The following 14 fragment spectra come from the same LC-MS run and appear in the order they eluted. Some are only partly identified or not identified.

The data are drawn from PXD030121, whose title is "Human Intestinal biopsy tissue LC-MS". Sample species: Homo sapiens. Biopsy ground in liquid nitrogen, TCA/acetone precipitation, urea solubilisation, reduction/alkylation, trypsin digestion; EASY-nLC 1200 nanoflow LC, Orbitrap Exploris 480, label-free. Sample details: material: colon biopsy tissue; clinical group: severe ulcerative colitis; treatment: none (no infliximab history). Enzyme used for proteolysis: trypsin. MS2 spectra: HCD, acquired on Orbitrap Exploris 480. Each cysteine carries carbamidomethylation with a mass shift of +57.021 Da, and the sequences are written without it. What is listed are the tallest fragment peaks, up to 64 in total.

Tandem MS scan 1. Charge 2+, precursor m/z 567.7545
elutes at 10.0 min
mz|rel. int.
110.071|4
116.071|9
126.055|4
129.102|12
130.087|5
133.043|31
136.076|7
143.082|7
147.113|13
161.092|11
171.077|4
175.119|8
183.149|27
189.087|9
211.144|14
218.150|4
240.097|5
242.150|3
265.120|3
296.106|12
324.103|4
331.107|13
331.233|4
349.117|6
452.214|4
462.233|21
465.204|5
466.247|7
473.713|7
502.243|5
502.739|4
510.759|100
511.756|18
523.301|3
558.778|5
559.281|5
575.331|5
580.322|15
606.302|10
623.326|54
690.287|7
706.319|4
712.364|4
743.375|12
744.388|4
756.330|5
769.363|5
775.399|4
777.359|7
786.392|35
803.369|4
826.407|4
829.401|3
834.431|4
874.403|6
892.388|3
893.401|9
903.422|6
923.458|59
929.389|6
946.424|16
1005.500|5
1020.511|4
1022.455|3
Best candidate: STCYGGYK(+43.01)R, 75%
Annotation:
| m/z | ion |
|---|---|
| 175.119 | y1 |
| 623.326 | y5 |
| 786.392 | y6 |
| 946.424 | y7 |
| 473.713 | y7^2+ |
| 189.087 | b2 |
| 349.117 | b3 |
| 606.302 | y5-17 |
| 769.363 | y6-17 |
| 929.389 | y7-17 |
| 465.204 | y7-17^2+ |
| 171.077 | b2-18 |
| 331.107 | b3-18 |
| 161.092 | a2 |
| 133.043 | C(cam) immonium |
| 136.076 | Y immonium |

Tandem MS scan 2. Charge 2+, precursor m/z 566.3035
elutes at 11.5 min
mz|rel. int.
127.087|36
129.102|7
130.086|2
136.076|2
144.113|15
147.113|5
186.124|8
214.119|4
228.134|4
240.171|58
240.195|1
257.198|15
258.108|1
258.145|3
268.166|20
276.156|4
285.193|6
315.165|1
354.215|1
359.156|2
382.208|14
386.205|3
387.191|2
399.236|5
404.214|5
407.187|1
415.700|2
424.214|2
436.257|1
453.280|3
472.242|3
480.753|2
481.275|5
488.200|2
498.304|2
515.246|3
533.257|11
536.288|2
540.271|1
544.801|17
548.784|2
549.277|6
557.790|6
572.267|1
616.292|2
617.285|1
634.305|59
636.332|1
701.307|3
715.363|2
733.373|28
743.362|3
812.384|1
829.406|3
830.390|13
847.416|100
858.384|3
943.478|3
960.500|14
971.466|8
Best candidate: K(+43.01)LNVTEQEK, 90%
Backbone bonds with an ion: 8 of 8
Annotation:
| m/z | ion |
|---|---|
| 147.113 | y1 |
| 276.156 | y2 |
| 404.214 | y3 |
| 533.257 | y4 |
| 634.305 | y5 |
| 733.373 | y6 |
| 847.416 | y7 |
| 424.214 | y7^2+ |
| 960.500 | y8 |
| 480.753 | y8^2+ |
| 285.193 | b2 |
| 399.236 | b3 |
| 498.304 | b4 |
| 129.102 | y1-18 |
| 130.086 | y1-17 |
| 258.145 | y2-18 |
| 386.205 | y3-18 |
| 387.191 | y3-17 |
| 515.246 | y4-18 |
| 616.292 | y5-18 |
| 617.285 | y5-17 |
| 715.363 | y6-18 |
| 829.406 | y7-18 |
| 830.390 | y7-17 |
| 415.700 | y7-17^2+ |
| 943.478 | y8-17 |
| 472.242 | y8-17^2+ |
| 268.166 | b2-17 |
| 382.208 | b3-17 |
| 481.275 | b4-17 |
| 144.113 | a1 |
| 257.198 | a2 |
| 557.790 | precursor-17^2+ |
| 186.124 | NV-28 internal |
| 214.119 | NV internal |
| 228.134 | LN internal |
| 258.108 | EQ internal |
| 315.165 | NVT internal |
| 359.156 | TEQ internal |
| 488.200 | TEQE internal |

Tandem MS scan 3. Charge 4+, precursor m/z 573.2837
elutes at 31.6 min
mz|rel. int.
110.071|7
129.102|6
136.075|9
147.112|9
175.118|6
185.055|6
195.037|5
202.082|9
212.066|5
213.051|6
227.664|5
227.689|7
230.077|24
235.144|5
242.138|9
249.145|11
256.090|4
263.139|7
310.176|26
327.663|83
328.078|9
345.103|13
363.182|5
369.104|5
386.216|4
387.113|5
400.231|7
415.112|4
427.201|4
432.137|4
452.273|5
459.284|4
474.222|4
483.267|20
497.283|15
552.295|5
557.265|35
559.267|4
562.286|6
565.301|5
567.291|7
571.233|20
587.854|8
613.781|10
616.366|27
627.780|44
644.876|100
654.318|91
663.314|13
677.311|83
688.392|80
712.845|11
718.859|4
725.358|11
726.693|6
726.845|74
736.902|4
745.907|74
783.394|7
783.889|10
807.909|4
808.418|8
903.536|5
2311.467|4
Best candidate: SGYHQSASEHGLVVIAPDT(-18.01)SPR, 15%; else SGYHQSASEHGLVVIAPD(-18.01)TSPR, 15%; else SGYHQSASEHGLVVIAPDTS(-18.01)PR, 10%
Localization is not certain.
Annotation, taking the likeliest candidate:
| m/z | ion |
|---|---|
| 175.118 | y1 |
| 557.265 | y5 |
| 654.318 | y6 |
| 327.663 | y6^2+ |
| 725.358 | y7 |
| 363.182 | y7^2+ |
| 736.902 | y14^2+ |
| 571.233 | b11^2+ |
| 627.780 | b12^2+ |
| 677.311 | b13^2+ |
| 726.845 | b14^2+ |
| 783.394 | b15^2+ |
| 110.071 | H immonium |
| 136.075 | Y immonium |
| 783.889 | b15^2+ isotope |

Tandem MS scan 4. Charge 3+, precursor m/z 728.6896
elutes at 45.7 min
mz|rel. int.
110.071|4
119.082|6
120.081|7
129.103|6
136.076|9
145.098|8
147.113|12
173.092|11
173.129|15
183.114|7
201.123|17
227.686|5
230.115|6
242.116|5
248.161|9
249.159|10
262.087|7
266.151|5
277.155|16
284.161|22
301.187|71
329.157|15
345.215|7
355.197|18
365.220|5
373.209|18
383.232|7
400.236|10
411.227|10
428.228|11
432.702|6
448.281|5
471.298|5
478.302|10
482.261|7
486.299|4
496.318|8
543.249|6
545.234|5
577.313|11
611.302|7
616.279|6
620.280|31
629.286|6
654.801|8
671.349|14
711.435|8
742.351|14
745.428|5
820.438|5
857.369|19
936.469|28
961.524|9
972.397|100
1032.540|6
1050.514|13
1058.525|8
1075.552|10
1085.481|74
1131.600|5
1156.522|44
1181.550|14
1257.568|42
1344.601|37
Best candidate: TCTTVAFTQVNSEDKGALAK(+43.01), 20%; else TCTTVAFTQVNSEDK(+43.01)GALAK, 15%
Localization is not certain.
Annotation, taking the likeliest candidate:
| m/z | ion |
|---|---|
| 745.428 | y7 |
| 373.209 | y7^2+ |
| 1075.552 | y10 |
| 262.087 | b2 |
| 173.092 | y1-17 |
| 1058.525 | y10-17 |
| 545.234 | b5-18 |
| 616.279 | b6-18 |
| 120.081 | F immonium |

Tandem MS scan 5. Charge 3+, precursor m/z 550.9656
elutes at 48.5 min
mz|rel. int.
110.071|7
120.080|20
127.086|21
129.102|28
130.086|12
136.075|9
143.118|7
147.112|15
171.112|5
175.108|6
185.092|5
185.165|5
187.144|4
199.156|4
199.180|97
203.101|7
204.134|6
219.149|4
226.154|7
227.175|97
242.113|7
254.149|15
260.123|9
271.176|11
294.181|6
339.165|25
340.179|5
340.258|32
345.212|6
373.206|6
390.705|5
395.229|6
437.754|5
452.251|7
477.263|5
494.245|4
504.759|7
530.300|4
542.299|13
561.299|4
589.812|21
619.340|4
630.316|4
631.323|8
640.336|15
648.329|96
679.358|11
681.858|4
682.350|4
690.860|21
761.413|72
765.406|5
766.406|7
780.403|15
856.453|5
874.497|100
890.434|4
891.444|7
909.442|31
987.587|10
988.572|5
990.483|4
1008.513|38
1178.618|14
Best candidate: VK(+43.01)TTGIVETHFTFK, 90%
Backbone bonds with an ion: 12 of 13
Annotation:
| m/z | ion |
|---|---|
| 147.112 | y1 |
| 294.181 | y2 |
| 395.229 | y3 |
| 542.299 | y4 |
| 679.358 | y5 |
| 340.179 | y5^2+ |
| 780.403 | y6 |
| 390.705 | y6^2+ |
| 909.442 | y7 |
| 1008.513 | y8 |
| 504.759 | y8^2+ |
| 561.299 | y9^2+ |
| 1178.618 | y10 |
| 589.812 | y10^2+ |
| 640.336 | y11^2+ |
| 690.860 | y12^2+ |
| 271.176 | b2 |
| 129.102 | y1-18 |
| 130.086 | y1-17 |
| 891.444 | y7-18 |
| 681.858 | y12-18^2+ |
| 682.350 | y12-17^2+ |
| 254.149 | b2-17 |
| 127.086 | b2-18^2+ |
| 242.113 | TTG-18 internal |
| 260.123 | TTG internal |
| 373.206 | TTGI internal |
| 110.071 | H immonium |
| 120.080 | F immonium |

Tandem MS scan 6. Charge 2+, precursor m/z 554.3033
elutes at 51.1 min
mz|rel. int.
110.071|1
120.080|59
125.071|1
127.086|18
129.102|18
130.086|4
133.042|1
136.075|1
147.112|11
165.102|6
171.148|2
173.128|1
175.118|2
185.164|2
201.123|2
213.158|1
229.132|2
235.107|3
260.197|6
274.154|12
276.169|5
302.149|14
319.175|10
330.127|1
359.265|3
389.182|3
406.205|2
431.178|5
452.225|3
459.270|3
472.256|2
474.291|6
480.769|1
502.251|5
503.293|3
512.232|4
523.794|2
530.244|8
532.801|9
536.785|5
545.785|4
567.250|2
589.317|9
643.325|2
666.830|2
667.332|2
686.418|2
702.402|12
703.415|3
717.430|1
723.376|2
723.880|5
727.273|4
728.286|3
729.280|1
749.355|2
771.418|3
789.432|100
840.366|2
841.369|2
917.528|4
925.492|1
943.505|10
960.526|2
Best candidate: FK(+43.01)SLDDVIK, 90%
Backbone bonds with an ion: 8 of 8
Annotation:
| m/z | ion |
|---|---|
| 147.112 | y1 |
| 260.197 | y2 |
| 359.265 | y3 |
| 474.291 | y4 |
| 589.317 | y5 |
| 702.402 | y6 |
| 789.432 | y7 |
| 960.526 | y8 |
| 480.769 | y8^2+ |
| 319.175 | b2 |
| 406.205 | b3 |
| 129.102 | y1-18 |
| 130.086 | y1-17 |
| 229.132 | y4-17^2+ |
| 771.418 | y7-18 |
| 302.149 | b2-17 |
| 389.182 | b3-17 |
| 545.785 | precursor-17^2+ |
| 173.128 | SL-28 internal |
| 185.164 | VI-28 internal |
| 201.123 | SL internal |
| 213.158 | VI internal |
| 330.127 | DDV internal |
| 431.178 | SLDD internal |
| 120.080 | F immonium |

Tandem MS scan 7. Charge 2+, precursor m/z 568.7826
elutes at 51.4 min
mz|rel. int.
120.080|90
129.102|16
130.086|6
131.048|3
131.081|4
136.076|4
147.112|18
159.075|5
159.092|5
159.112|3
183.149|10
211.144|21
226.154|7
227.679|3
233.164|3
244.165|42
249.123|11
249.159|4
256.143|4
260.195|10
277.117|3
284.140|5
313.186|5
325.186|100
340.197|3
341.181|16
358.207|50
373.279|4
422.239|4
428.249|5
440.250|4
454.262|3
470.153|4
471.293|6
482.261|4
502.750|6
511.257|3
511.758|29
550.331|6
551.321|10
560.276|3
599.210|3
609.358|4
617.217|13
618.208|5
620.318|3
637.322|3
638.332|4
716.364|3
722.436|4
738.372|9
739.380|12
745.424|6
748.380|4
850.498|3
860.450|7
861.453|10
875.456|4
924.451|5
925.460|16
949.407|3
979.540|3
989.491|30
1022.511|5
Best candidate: FEDE(-18.01)NFILK, 60%; else FED(-18.01)ENFILK, 30%
Localization is not certain.
Annotation, taking the likeliest candidate:
| m/z | ion |
|---|---|
| 147.112 | y1 |
| 260.195 | y2 |
| 373.279 | y3 |
| 745.424 | y6 |
| 860.450 | y7 |
| 989.491 | y8 |
| 277.117 | b2 |
| 617.217 | b5 |
| 129.102 | y1-18 |
| 130.086 | y1-17 |
| 599.210 | b5-18 |
| 249.123 | a2 |
| 470.153 | EDE(-18.01)N internal |
| 120.080 | F immonium |

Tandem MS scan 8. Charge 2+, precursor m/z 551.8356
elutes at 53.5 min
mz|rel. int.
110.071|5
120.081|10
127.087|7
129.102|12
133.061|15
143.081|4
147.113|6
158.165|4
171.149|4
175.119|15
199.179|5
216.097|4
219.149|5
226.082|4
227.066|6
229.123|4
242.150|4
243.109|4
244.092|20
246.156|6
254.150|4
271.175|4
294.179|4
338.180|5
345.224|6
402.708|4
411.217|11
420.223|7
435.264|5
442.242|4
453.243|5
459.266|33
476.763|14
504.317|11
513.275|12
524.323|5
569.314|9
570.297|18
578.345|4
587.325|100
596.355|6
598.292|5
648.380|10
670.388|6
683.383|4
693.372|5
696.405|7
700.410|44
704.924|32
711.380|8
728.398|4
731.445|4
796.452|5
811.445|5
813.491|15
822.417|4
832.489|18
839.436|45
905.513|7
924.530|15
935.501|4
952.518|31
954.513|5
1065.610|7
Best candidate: VK(+43.01)TNLPIFK, 35%; else (+43.01)-VKTNLPIFK, 5%
Localization is not certain.
Annotation, taking the likeliest candidate:
| m/z | ion |
|---|---|
| 147.113 | y1 |
| 294.179 | y2 |
| 504.317 | y4 |
| 731.445 | y6 |
| 832.489 | y7 |
| 271.175 | b2 |
| 696.405 | b6 |
| 129.102 | y1-18 |
| 254.150 | b2-17 |
| 120.081 | F immonium |

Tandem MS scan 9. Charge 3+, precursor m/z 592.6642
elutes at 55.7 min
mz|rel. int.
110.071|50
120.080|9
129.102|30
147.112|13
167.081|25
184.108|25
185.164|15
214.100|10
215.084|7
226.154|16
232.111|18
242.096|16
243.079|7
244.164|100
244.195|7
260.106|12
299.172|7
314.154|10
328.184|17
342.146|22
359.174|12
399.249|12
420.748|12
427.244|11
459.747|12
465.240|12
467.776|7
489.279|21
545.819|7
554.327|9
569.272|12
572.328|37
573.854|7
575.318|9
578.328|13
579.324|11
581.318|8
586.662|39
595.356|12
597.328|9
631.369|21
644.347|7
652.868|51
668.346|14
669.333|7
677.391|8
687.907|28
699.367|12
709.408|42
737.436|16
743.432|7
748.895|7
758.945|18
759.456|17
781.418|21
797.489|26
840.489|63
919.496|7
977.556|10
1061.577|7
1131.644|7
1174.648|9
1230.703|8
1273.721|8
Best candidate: QMVIDVLHPGK(+43.01)ATVPK, 75%
Annotation:
| m/z | ion |
|---|---|
| 147.112 | y1 |
| 244.164 | y2 |
| 743.432 | y7 |
| 840.489 | y8 |
| 420.748 | y8^2+ |
| 977.556 | y9 |
| 489.279 | y9^2+ |
| 545.819 | y10^2+ |
| 595.356 | y11^2+ |
| 652.868 | y12^2+ |
| 709.408 | y13^2+ |
| 758.945 | y14^2+ |
| 260.106 | b2 |
| 359.174 | b3 |
| 129.102 | y1-18 |
| 226.154 | y2-18 |
| 644.347 | y12-17^2+ |
| 242.096 | b2-18 |
| 243.079 | b2-17 |
| 342.146 | b3-17 |
| 569.272 | b5-18 |
| 668.346 | b6-18 |
| 669.333 | b6-17 |
| 781.418 | b7-18 |
| 459.747 | b8-18^2+ |
| 232.111 | a2 |
| 586.662 | precursor-18^3+ |
| 328.184 | VID internal |
| 110.071 | H immonium |

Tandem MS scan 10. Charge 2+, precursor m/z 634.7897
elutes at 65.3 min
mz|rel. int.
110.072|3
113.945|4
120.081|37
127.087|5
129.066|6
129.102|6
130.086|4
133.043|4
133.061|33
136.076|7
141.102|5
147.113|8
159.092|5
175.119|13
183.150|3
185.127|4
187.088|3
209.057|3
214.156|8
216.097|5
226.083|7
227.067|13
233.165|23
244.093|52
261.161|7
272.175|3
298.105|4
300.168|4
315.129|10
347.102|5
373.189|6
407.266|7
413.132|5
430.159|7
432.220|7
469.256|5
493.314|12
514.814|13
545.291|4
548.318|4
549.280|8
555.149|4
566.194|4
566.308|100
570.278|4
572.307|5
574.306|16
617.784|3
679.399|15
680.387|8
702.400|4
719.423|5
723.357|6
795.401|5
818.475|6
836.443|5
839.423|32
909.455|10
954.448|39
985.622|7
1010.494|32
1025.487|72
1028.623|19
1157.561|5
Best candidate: N(+0.98)QADCIPFFR, 85%; else NQ(+0.98)ADCIPFFR, 15%
Localization is not certain.
Backbone bonds with an ion: 7 of 9
Annotation, taking the likeliest candidate:
| m/z | ion |
|---|---|
| 175.119 | y1 |
| 469.256 | y3 |
| 566.308 | y4 |
| 679.399 | y5 |
| 839.423 | y6 |
| 954.448 | y7 |
| 1025.487 | y8 |
| 244.093 | b2 |
| 315.129 | b3 |
| 430.159 | b4 |
| 549.280 | y4-17 |
| 226.083 | b2-18 |
| 227.067 | b2-17 |
| 298.105 | b3-17 |
| 413.132 | b4-17 |
| 216.097 | a2 |
| 347.102 | ADC internal |
| 120.081 | F immonium |
| 133.043 | C(cam) immonium |

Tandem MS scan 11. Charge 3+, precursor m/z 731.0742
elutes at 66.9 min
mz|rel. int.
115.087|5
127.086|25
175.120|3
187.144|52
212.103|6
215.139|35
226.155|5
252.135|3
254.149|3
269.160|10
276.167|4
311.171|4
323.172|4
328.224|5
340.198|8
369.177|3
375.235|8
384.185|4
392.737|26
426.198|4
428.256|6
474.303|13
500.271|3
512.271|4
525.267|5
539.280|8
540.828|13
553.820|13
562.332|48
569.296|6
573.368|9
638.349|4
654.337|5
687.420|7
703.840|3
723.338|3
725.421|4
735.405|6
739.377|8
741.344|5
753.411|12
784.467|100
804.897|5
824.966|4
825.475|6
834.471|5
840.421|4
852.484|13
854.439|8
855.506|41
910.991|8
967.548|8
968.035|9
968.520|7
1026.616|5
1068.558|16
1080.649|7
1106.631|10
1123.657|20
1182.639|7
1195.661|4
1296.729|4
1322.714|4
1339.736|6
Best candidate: TLLGDGPVVTDPK(+43.01)APNVVVTR, 90%
Backbone bonds with an ion: 15 of 20
Annotation:
| m/z | ion |
|---|---|
| 175.120 | y1 |
| 276.167 | y2 |
| 375.235 | y3 |
| 474.303 | y4 |
| 573.368 | y5 |
| 687.420 | y6 |
| 784.467 | y7 |
| 392.737 | y7^2+ |
| 855.506 | y8 |
| 428.256 | y8^2+ |
| 1026.616 | y9 |
| 1123.657 | y10 |
| 562.332 | y10^2+ |
| 1339.736 | y12 |
| 215.139 | b2 |
| 328.224 | b3 |
| 500.271 | b5 |
| 753.411 | b8 |
| 852.484 | b9 |
| 1068.558 | b11 |
| 1106.631 | y10-17 |
| 553.820 | y10-17^2+ |
| 1322.714 | y12-17 |
| 539.280 | b6-18 |
| 735.405 | b8-18 |
| 834.471 | b9-18 |
| 187.144 | a2 |
| 725.421 | a8 |
| 212.103 | PN internal |
| 254.149 | GPV internal |
| 269.160 | PK(+43.01) internal |
| 311.171 | PNV internal |
| 340.198 | PK(+43.01)A internal |
| 369.177 | DGPV internal |
| 384.185 | DPK(+43.01) internal |
| 512.271 | PVVTD internal |

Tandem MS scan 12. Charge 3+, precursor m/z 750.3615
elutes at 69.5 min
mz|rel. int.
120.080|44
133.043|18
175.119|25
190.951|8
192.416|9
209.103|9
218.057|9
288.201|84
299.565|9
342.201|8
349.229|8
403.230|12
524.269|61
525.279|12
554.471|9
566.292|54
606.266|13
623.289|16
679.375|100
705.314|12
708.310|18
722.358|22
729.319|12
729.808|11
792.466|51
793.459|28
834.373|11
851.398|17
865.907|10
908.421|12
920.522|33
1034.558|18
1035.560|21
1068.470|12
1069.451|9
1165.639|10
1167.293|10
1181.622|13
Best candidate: AHDQK(+43.01)VEGCFNQLLYDIR, 90%
Backbone bonds with an ion: 14 of 17
Annotation:
| m/z | ion |
|---|---|
| 175.119 | y1 |
| 288.201 | y2 |
| 403.230 | y3 |
| 566.292 | y4 |
| 679.375 | y5 |
| 792.466 | y6 |
| 920.522 | y7 |
| 1034.558 | y8 |
| 1181.622 | y9 |
| 209.103 | b2 |
| 623.289 | b5 |
| 722.358 | b6 |
| 851.398 | b7 |
| 908.421 | b8 |
| 729.319 | b12^2+ |
| 606.266 | b5-17 |
| 834.373 | b7-17 |
| 218.057 | GC internal |
| 120.080 | F immonium |
| 133.043 | C(cam) immonium |
| 1035.560 | y8 isotope |

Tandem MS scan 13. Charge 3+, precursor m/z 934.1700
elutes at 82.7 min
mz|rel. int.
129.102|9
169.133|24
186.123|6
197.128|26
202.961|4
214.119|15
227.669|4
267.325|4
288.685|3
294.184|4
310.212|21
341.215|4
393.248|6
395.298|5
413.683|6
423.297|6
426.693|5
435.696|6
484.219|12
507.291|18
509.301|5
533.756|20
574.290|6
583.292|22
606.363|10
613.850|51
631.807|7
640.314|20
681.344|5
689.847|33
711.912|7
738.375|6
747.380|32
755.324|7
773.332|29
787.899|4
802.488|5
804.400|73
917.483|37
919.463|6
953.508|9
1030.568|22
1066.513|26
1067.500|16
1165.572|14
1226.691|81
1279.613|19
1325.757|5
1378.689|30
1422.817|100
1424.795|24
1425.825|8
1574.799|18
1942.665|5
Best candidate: DSDKPETPPVVNVPVPVLIGPISGMSR, 99%
Backbone bonds with an ion: 13 of 26
Annotation:
| m/z | ion |
|---|---|
| 747.380 | y7 |
| 804.400 | y8 |
| 917.483 | y9 |
| 1030.568 | y10 |
| 1226.691 | y12 |
| 613.850 | y12^2+ |
| 1325.757 | y13 |
| 1422.817 | y14 |
| 711.912 | y14^2+ |
| 773.332 | b7 |
| 435.696 | b8^2+ |
| 484.219 | b9^2+ |
| 1066.513 | b10 |
| 533.756 | b10^2+ |
| 1165.572 | b11 |
| 583.292 | b11^2+ |
| 1279.613 | b12 |
| 640.314 | b12^2+ |
| 1378.689 | b13 |
| 689.847 | b13^2+ |
| 738.375 | b14^2+ |
| 1574.799 | b15 |
| 787.899 | b15^2+ |
| 755.324 | b7-18 |
| 426.693 | b8-18^2+ |
| 574.290 | b11-18^2+ |
| 631.807 | b12-17^2+ |
| 681.344 | b13-17^2+ |
| 169.133 | PV-28 internal |
| 186.123 | VN-28 internal |
| 197.128 | PV internal |
| 214.119 | VN internal |
| 310.212 | PVL internal |
| 393.248 | PPVV internal |
| 423.297 | PVLI internal |
| 507.291 | PPVVN internal |
| 606.363 | PPVVNV internal |

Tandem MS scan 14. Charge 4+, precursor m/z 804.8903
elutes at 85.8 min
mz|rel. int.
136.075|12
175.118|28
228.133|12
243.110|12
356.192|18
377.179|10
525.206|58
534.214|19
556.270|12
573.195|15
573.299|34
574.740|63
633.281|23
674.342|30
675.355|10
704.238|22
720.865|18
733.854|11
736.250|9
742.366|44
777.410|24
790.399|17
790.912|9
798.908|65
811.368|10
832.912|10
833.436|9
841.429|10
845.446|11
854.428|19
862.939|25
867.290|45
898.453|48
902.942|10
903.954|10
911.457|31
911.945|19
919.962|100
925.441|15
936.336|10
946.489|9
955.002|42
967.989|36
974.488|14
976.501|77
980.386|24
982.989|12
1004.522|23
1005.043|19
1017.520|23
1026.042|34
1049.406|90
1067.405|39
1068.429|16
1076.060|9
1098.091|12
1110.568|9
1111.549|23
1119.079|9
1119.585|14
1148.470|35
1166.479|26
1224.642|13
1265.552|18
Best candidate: MPCAEDYLSVVLNQLCVLHEK(+43.01)TPVSDR, 90%
Backbone bonds with an ion: 18 of 26
Annotation:
| m/z | ion |
|---|---|
| 175.118 | y1 |
| 377.179 | y3 |
| 573.299 | y5 |
| 674.342 | y6 |
| 845.446 | y7 |
| 974.488 | y8 |
| 1111.549 | y9 |
| 556.270 | y9^2+ |
| 1224.642 | y10 |
| 742.366 | y12^2+ |
| 798.908 | y13^2+ |
| 862.939 | y14^2+ |
| 919.962 | y15^2+ |
| 976.501 | y16^2+ |
| 1026.042 | y17^2+ |
| 1119.079 | y19^2+ |
| 704.238 | b6 |
| 867.290 | b7 |
| 980.386 | b8 |
| 1067.405 | b9 |
| 1166.479 | b10 |
| 1265.552 | b11 |
| 733.854 | y12-17^2+ |
| 790.399 | y13-17^2+ |
| 854.428 | y14-17^2+ |
| 911.457 | y15-17^2+ |
| 967.989 | y16-17^2+ |
| 1017.520 | y17-17^2+ |
| 1110.568 | y19-17^2+ |
| 1049.406 | b9-18 |
| 1148.470 | b10-18 |
| 228.133 | LN internal |
| 243.110 | NQ internal |
| 356.192 | LNQ internal |
| 573.195 | PCAED internal |
| 136.075 | Y immonium |
| 1119.585 | y19^2+ isotope |